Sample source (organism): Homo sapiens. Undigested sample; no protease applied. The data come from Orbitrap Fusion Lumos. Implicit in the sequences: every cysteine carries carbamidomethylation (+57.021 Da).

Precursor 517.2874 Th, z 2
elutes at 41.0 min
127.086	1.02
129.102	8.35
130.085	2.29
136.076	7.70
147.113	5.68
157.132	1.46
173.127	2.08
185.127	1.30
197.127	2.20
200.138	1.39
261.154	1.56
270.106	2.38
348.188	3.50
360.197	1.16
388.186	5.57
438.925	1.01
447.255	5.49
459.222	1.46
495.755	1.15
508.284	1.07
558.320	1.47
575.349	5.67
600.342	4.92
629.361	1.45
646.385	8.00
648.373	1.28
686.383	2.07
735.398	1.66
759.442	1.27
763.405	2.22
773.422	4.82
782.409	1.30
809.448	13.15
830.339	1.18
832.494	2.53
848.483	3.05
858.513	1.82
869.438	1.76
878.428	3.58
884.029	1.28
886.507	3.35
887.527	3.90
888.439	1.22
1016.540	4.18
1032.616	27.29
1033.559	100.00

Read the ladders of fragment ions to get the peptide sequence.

For the precursor at m/z 517.2874 in charge state 2+, the neutral mass is 1032.560 Da.

y ladder (C-terminus first), start = water + proton (19.018):
y1 147.113: +128.095 = K
y2 261.154: +114.041 = N
y3 348.188: +87.034 = S
y4 447.255: +99.067 = V
y5 575.349: +128.094 = K
y6 646.385: +71.036 = A
y7 809.448: +163.063 = Y
Difference between MH+ and the last y ion: 224.12 = an unread stretch

b series, reading in from the N-terminus, initial value a proton (1.007):
b? 388.186: +387.179 = an unread stretch
b? 459.222: +71.036 = A
b? 686.383: +227.161 = a gap that may be K + V (this step gives no order)
b? 773.422: +87.039 = S
From the last b ion to the whole peptide (MH+ - H2O): 242.13 = a gap that may be E + L/I, or K + N (this step gives no order)

Combined: [gap 224.12]YAKVSNK. These steps give only the mass of each gap.

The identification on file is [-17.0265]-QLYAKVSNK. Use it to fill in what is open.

The gap of 224.12 is [-17.0265]-QL, calculated 224.116.
Peptide mass: 1032.560 Da (calculated).

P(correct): 99%
Fragment assignments: 147.11 -> y1+ +K; 261.15 -> y2+ +N; 348.19 -> y3+ +S; 447.26 -> y4+ +V; 575.35 -> y5+ +K; 646.39 -> y6+ +A; 809.45 -> y7+ +Y; 388.19 -> b3+ +[-17.0265]-QLY; 459.22 -> b4+ +A; 686.38 -> b6+ +KV; 773.42 -> b7+ +S; 129.10 -> y1-H2O+; 130.09 -> y1-NH3+; 558.32 -> y5-NH3+; 629.36 -> y6-NH3+; 197.13 -> a2+; 508.28 -> prec-H2O++; 1033.56 -> prec+; 136.08 -> imm. Y